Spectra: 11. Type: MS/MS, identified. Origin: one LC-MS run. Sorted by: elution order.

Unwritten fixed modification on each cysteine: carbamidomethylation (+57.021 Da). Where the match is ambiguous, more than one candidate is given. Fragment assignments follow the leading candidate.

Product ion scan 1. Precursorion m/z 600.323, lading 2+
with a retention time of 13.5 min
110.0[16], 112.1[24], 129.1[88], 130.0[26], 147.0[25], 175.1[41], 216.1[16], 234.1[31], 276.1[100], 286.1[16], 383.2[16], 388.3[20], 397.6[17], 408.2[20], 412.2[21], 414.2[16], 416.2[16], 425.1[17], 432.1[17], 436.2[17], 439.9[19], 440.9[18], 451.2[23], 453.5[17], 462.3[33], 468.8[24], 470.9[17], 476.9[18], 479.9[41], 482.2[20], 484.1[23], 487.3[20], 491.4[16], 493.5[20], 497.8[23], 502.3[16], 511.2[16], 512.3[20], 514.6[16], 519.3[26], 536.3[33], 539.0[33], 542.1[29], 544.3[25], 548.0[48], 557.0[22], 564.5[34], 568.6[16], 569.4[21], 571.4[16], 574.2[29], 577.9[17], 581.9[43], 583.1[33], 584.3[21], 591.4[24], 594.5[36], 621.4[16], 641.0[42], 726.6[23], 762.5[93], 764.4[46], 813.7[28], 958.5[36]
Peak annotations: y1 +K = 147.0 | y2 +S = 234.1 | y5 +ASV = 491.4 | y8 +GSE = 764.4 | y9^2 +H = 451.2 | y10 +G = 958.5 | y10^2 = 479.9 | b4 = 436.2 | y1-H2O = 129.1 | y2-H2O = 216.1 | p-H2O^2 = 591.4 | H immonium = 110.0
Best candidate: LKGHGSEASVSK
Confidence in the match: 99%
PTMs: none; Molecular formula: C50H86N16O18

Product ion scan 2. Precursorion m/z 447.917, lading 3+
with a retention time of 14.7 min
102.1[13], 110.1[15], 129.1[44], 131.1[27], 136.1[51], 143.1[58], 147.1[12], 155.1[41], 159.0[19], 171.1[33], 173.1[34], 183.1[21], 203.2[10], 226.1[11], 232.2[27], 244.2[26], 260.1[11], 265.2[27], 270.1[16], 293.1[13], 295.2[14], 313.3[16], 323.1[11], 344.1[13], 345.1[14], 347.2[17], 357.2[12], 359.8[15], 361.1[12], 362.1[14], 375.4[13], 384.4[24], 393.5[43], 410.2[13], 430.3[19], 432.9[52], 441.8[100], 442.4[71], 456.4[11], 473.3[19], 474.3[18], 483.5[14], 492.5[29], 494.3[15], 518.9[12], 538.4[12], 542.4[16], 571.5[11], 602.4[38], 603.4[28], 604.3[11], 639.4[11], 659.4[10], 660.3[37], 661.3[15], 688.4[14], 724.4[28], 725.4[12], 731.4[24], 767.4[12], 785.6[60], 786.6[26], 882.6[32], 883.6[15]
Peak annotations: y1 +K = 147.1 | y2 +P = 244.2 | y3 +T = 345.1 | y4 +K = 473.3 | y6 +SK = 688.4 | y7 +P = 785.6 | y7^2 = 393.5 | y8 +P = 882.6 | y8^2 = 441.8 | y8^3 = 295.2 | y9^2 +T = 492.5 | y11^2 +SA = 571.5 | y1-H2O = 129.1 | y2-H2O = 226.1 | b2-H2O = 183.1 | a1 = 102.1 | a2 = 173.1 | a3 = 260.1 | b3-H2O or b6-H2O^2 = 270.1 | y7 13C = 786.6 | y8 13C = 883.6
Best candidate: EASATPPSKKTPK
Confidence in the match: 99%
PTMs: none; Molecular formula: C58H100N16O20

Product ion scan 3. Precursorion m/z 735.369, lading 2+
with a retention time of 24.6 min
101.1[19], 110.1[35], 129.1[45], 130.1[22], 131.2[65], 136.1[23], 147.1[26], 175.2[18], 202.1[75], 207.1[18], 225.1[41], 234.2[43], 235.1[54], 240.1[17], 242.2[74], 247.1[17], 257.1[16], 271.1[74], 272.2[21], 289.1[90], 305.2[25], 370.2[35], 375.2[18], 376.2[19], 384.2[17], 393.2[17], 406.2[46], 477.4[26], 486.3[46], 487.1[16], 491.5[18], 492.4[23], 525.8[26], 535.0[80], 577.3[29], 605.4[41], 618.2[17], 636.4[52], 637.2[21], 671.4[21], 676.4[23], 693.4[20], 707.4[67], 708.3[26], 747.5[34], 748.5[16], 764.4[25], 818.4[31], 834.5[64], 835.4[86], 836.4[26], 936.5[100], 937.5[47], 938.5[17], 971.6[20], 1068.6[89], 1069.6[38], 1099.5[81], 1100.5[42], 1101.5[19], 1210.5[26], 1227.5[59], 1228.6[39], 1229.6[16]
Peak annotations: y1 +K = 147.1 | y2 +S = 234.2 | y3 +A = 305.2 | y4 +A = 376.2 | y6 +SN = 577.3 | y7 +V = 676.4 | y8 +A = 747.5 | y9 +S = 834.5 | y10 +H = 971.6 | y10^2 = 486.3 | y11 +P = 1068.6 | y11^2 = 535.0 | b2 +SN = 202.1 | b3 +S = 289.1 | b6 +LPH = 636.4 | y1-H2O = 129.1 | y10-H2O^2 = 477.4 | y11-H2O^2 = 525.8 | b3-H2O = 271.1 | b4-H2O = 384.2 | H immonium = 110.1 | b6 13C = 637.2 | y8 13C = 748.5 | y11 13C = 1069.6
Best candidate: SNSLPHSAVSNAASK
Confidence in the match: 99%
PTMs: none; Molecular formula: C60H100N20O23

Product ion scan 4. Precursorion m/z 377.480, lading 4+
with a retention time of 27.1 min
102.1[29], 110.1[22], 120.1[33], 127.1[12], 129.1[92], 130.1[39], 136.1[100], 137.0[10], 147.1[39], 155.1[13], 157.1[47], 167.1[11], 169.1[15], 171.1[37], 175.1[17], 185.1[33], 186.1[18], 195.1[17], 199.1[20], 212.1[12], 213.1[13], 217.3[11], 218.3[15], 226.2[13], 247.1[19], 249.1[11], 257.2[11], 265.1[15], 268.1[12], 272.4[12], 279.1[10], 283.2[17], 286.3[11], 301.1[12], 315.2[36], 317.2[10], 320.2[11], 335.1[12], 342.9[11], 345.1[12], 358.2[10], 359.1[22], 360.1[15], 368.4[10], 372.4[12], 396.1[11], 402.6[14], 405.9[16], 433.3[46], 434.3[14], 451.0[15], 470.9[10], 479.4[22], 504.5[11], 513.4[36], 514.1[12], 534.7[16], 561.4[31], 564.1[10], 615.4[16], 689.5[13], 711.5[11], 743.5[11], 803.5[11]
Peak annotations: y1 +K = 147.1 | y2 +A = 218.3 | y3 +P = 315.2 | y7 = 615.4 | y8 +K = 743.5 | y8^2 = 372.4 | y11^2 +PGK = 513.4 | y12^2 +T = 564.1 | b2 +AL = 185.1 | y1-H2O = 129.1 | b6-H2O = 561.4 | a2 = 157.1
Best candidate: ALVPTPGKKGAATPAK
Confidence in the match: 99%
PTMs: none; Molecular formula: C68H119N19O19

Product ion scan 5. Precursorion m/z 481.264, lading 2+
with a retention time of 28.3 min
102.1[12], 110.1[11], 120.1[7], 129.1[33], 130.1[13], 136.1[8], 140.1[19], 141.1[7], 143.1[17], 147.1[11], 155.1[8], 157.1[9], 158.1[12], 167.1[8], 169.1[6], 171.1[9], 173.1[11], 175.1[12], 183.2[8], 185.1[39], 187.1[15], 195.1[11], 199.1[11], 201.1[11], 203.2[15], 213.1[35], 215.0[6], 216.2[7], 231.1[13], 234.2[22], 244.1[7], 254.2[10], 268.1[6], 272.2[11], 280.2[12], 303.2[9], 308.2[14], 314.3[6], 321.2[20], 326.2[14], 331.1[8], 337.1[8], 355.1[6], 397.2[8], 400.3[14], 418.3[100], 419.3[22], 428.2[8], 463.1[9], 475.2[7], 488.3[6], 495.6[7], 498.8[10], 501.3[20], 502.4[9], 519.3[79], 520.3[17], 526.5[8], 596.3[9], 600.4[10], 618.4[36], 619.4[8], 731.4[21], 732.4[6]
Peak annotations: y1 +K = 147.1 | y2 +S = 234.2 | y3 +S = 321.2 | y4 +P = 418.3 | y5 +T = 519.3 | y6 +V = 618.4 | y7 +L = 731.4 | b2 +ET = 231.1 | y1-H2O = 129.1 | y2-H2O = 216.2 | y3-H2O = 303.2 | y4-H2O = 400.3 | y5-H2O = 501.3 | b2-H2O = 213.1 | b3-H2O = 326.2 | a1 = 102.1 | a2 = 203.2 | y4 13C = 419.3 | y5 13C = 520.3 | y6 13C = 619.4 | y7 13C = 732.4
Best candidate: ETLVTPSSK
Confidence in the match: 99%
PTMs: none; Molecular formula: C41H72N10O16

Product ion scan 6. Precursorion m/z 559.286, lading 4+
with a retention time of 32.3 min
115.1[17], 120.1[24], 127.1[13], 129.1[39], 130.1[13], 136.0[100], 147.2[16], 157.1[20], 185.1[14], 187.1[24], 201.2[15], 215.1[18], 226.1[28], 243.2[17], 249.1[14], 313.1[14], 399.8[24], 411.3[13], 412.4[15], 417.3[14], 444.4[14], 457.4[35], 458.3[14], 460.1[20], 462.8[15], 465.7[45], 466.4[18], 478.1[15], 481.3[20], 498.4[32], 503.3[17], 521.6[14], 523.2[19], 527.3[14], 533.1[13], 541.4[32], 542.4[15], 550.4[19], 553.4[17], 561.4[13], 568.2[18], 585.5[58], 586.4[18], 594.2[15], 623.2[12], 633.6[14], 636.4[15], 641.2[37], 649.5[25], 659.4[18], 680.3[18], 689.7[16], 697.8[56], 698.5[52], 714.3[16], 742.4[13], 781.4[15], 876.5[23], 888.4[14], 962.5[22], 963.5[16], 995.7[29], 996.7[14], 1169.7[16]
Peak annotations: y1 +K = 147.2 | y4 +PGR = 457.4 | y5 +K = 585.5 | y6 +E = 714.3 | y9 +PAL = 995.7 | y9^2 = 498.4 | y11 +SS = 1169.7 | y12^2 +Q = 649.5 | y13^2 +P = 697.8 | y13^3 = 465.7 | b2 +LA = 185.1 | y1-H2O = 129.1 | b7-H2O = 659.4 | Y immonium = 136.0 | y4 13C = 458.3 | y5 13C = 586.4 | y9 13C = 996.7
Best candidate: LATGSCSYPQSSPALEKPGRK
Confidence in the match: 99%
PTMs: only the fixed ones; Molecular formula: C95H156N28O32S

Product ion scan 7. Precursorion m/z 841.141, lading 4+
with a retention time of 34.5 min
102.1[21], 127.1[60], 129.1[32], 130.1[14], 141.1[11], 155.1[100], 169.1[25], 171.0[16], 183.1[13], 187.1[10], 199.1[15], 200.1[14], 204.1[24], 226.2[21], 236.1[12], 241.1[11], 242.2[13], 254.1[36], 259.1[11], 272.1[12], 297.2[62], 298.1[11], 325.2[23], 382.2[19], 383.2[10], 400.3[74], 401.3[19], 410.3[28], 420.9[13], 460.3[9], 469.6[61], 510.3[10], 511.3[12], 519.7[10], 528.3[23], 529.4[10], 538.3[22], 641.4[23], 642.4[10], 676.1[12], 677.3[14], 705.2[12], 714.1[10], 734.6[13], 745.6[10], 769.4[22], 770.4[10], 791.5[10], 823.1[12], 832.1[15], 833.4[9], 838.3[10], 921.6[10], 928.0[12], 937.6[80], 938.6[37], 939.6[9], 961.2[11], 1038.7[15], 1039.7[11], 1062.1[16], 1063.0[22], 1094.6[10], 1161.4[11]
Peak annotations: y2 +GK = 204.1 | y4 +PV = 400.3 | y5 +K = 528.3 | y7 +QI = 769.4 | y8^2 +A = 420.9 | y9 +P = 937.6 | y9^2 = 469.6 | y10 +T = 1038.7 | y20^2 = 1094.6 | b2 +GP = 155.1 | b3 +V = 254.1 | b4 +A = 325.2 | b5 +G = 382.2 | y1-H2O = 129.1 | y2-NH3 = 187.1 | y5-H2O = 510.3 | y5-NH3 = 511.3 | b3-H2O = 236.1 | a2 = 127.1 | a3 = 226.2 | a4 = 297.2 | y6 or a8 = 641.4 | y4 13C = 401.3 | y5 13C = 529.4 | y7 13C = 770.4 | y9 13C = 938.6 | y10 13C = 1039.7
Best candidate: GPVAGTGEDSESSSKEESDSEEETPAQIKPVGK
Confidence in the match: 90%
PTMs: none; Molecular formula: C137H221N37O61

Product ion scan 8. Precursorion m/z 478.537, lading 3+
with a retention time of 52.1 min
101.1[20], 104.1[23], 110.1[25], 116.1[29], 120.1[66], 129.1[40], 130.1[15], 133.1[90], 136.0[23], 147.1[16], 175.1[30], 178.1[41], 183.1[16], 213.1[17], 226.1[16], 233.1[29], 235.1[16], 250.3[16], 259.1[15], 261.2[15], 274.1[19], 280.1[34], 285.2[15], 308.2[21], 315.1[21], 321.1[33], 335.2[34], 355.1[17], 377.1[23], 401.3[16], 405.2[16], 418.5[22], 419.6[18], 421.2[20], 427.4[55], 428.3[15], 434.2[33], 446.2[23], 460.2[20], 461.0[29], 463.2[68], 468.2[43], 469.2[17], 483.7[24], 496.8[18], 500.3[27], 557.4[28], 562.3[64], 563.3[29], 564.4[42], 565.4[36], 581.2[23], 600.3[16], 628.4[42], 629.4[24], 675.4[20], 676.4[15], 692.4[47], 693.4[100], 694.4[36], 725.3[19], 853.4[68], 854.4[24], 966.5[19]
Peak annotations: y1 +K = 147.1 | y3 +CR = 463.2 | y4 +V = 562.3 | y5 +M = 693.4 | y6 +C = 853.4 | y6^2 = 427.4 | y7 +L = 966.5 | y7^2 = 483.7 | b2 +CC = 321.1 | b3 +F = 468.2 | b4 +L = 581.2 | y1-H2O = 129.1 | y3-NH3 = 446.2 | a1 = 133.1 | y2-H2O or y6^3 = 285.2 | y8^2 or b8-H2O^2 = 557.4 | M immonium = 104.1 | F immonium = 120.1 | b3 13C = 469.2 | y5 13C = 694.4 | y6 13C = 854.4
Best candidate: CCFLCMVCRK
Confidence in the match: 99%
PTMs: only the fixed ones; Molecular formula: C57H96N18O15S5

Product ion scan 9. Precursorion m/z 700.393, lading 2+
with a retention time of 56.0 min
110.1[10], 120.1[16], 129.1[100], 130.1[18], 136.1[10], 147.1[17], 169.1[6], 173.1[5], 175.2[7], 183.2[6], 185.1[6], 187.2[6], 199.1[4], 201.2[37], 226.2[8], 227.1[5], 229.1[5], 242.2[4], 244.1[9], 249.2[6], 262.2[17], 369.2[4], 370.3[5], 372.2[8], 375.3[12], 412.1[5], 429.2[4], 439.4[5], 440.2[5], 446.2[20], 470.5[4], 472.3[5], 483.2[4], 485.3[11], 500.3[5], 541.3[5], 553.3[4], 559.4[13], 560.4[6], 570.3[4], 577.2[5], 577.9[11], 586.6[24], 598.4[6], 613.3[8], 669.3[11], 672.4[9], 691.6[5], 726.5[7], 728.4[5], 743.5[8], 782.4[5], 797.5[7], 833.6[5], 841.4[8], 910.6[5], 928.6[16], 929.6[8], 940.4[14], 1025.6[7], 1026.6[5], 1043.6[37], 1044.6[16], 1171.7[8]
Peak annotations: y1 +K = 147.1 | y2 +P = 244.1 | b2 +EA = 201.2 | b8 = 928.6 | b9 +D = 1043.6 | y1-H2O = 129.1 | y2-H2O = 226.2 | y7-NH3 = 797.5 | b2-H2O = 183.2 | b4-H2O = 439.4 | b4-NH3 = 440.2 | b6-H2O = 669.3 | b7-H2O = 782.4 | b8-H2O = 910.6 | b9-H2O = 1025.6 | a2 = 173.1 | a4 = 429.2 | p-H2O^2 = 691.6 | b8 13C = 929.6 | b9 13C = 1044.6
Best candidate: EAQKETIKDLPK
Confidence in the match: 99%
PTMs: none; Molecular formula: C61H106N16O21

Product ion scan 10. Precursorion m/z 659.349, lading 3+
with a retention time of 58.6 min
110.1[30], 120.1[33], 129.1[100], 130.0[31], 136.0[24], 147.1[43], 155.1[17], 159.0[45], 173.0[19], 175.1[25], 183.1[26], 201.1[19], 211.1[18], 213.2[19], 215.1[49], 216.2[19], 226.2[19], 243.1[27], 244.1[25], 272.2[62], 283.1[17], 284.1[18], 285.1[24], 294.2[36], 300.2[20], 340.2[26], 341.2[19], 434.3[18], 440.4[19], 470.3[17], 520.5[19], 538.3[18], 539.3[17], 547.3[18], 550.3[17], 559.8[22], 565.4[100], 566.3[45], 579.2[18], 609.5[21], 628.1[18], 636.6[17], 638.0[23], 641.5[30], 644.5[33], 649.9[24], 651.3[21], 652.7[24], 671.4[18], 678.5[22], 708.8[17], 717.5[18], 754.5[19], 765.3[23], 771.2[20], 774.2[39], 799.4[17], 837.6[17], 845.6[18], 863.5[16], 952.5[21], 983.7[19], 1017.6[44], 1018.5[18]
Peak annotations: y1 +K = 147.1 | y2 +H = 284.1 | y5 +PPS = 565.4 | y5^2 = 283.1 | y6 +I = 678.5 | y9 +PLE = 1017.6 | b13^2 = 649.9 | y1-H2O = 129.1 | y5-H2O = 547.3 | b2-H2O = 213.2 | y9^3 or y6^2 = 340.2 | H immonium = 110.1 | y5 13C = 566.3 | y9 13C = 1018.5
Best candidate: ETSLEGATAVPLEIPPSHK
Confidence in the match: 90%
PTMs: none; Molecular formula: C87H142N22O30

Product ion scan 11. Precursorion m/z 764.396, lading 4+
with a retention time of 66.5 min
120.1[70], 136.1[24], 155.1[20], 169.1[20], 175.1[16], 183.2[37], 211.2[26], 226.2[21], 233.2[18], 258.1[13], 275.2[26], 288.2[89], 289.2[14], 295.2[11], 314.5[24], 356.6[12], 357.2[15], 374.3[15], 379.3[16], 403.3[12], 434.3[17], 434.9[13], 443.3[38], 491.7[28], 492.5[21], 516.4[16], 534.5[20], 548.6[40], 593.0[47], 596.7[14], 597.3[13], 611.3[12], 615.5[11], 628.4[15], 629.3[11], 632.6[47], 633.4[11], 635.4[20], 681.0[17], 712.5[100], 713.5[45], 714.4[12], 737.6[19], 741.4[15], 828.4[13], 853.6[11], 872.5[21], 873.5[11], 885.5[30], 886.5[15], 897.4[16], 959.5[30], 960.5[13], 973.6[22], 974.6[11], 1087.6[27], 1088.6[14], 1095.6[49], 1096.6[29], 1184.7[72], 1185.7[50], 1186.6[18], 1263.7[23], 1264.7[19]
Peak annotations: y1 +R = 175.1 | y2 +L = 288.2 | y3 +D = 403.3 | y4 +L = 516.4 | y5 +V = 615.5 | y6 +P = 712.5 | y7 +C = 872.5 | y8 +S = 959.5 | y10 +GA = 1087.6 | y11 +P = 1184.7 | y11^2 = 593.0 | y27^3 = 973.6 | b2 +HH = 275.2 | b5 +PQQ = 628.4 | b6 +L = 741.4 | b7 +S = 828.4 | b8 +G = 885.5 | b8^2 = 443.3 | b9^2 +P = 491.7 | b10 +L = 1095.6 | b10^2 = 548.6 | b12 +PA = 1263.7 | b12^2 = 632.6 | b13^2 +P = 681.0 | b14^2 +L = 737.6 | b5-NH3 = 611.3 | b16-H2O^2 = 853.6 | F immonium = 120.1 | Y immonium = 136.1 | y6 13C = 713.5 | y7 13C = 873.5 | b8 13C = 886.5 | y8 13C = 960.5 | y10 13C = 1088.6 | b10 13C = 1096.6 | y11 13C = 1185.7 | b12 13C = 1264.7
Best candidate: HHPQQLSGPLPAPLYSFPGASCPVLDLR
Confidence in the match: 99%
PTMs: only the fixed ones; Molecular formula: C139H212N38O38S

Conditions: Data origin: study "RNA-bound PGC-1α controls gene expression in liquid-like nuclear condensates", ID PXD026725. The sample derives from Mus musculus. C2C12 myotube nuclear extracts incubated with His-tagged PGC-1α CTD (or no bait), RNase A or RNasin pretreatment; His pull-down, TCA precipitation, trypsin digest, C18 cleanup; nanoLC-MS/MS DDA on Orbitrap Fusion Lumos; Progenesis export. Proteolytic enzyme: trypsin. Low-resolution MS/MS; allow 0.5 m/z on fragment masses.